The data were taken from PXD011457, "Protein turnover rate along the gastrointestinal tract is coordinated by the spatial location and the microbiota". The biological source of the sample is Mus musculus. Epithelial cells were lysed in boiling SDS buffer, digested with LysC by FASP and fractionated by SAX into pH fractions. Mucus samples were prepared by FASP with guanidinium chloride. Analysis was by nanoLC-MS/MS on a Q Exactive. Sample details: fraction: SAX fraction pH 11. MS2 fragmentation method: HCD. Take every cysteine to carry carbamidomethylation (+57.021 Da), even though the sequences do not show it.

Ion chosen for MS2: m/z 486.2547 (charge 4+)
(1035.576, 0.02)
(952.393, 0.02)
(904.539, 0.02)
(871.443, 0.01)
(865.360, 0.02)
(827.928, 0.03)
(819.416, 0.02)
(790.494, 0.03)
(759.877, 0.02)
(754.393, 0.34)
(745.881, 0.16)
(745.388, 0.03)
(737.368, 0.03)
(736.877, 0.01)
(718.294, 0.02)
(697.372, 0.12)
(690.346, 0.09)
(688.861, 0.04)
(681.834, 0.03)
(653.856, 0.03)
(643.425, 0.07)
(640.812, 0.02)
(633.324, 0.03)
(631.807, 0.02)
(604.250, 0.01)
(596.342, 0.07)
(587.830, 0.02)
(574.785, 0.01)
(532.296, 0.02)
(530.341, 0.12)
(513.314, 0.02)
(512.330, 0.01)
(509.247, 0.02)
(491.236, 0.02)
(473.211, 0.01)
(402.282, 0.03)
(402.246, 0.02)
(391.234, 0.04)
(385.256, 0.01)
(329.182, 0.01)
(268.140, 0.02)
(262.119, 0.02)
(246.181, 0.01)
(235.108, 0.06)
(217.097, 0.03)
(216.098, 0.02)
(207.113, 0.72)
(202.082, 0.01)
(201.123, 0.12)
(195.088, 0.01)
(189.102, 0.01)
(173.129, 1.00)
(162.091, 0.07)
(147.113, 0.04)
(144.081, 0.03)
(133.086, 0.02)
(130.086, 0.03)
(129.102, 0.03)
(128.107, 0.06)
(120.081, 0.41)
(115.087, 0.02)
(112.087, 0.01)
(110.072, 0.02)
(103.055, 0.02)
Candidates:
- SLSFNSDRMNFLQRVK, probability 99%
PTMs: none; Elemental formula: C84H136N26O25S; Monoisotopic mass: 1940.9891 Da; Precursor mass error: +0.3 ppm; Explained intensity: 83%; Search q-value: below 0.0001; Order taken from the database: S1-L2
Marked peaks: 112.09 [imm R-NH3]; 120.08 [imm F]; 129.10 [y1-H2O]; 130.09 [y1-NH3]; 147.11 [y1]; 173.13 [a2]; 201.12 [b2]; 202.08 [int(NS)]; 207.11 [int(SF-CO)]; 217.10 [int(SF-H2O)]; 235.11 [int(SF)]; 246.18 [y2]; 262.12 [int(FN)]; 385.26 [y3-NH3]; 402.28 [y3]; 473.21 [int(NSDR)]; 512.33 [y4-H2O]; 513.31 [y4-NH3]; 530.34 [y4]; 587.83 [y9-NH3++]; 596.34 [y9++]; 643.43 [y5]; 653.86 [y10++]; 688.86 [y11-NH3++]; 697.37 [y11++]; 745.39 [y12-H2O++]; 745.88 [y12-NH3++]; 754.39 [y12++]; 790.49 [y6]; 819.42 [y13-NH3++]; 827.93 [y13++]; 871.44 [y14++]; 904.54 [y7]; 1035.58 [y8]